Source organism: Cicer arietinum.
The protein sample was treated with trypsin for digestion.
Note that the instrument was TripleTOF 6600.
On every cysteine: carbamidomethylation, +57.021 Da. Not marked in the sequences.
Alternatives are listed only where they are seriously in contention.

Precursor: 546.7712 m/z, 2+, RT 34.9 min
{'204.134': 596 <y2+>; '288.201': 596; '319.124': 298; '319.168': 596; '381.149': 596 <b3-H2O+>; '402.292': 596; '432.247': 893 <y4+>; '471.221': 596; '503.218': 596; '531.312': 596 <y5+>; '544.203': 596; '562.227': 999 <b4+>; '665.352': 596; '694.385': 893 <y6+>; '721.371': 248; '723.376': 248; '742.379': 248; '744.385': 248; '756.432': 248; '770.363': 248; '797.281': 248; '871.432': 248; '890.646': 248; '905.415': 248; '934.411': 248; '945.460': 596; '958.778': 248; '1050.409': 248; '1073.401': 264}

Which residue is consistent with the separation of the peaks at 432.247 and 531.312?
The observed gap, 99.065, agrees with the residue mass of valine (V), 99.068.

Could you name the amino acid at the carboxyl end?
Lysine, written K.

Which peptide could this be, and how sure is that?
[Gln->pyro-Glu]-QWTYVIDGK
Reliability: almost certain
Other contenders: none in contention

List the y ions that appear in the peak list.
y2, y4, y5 and y6.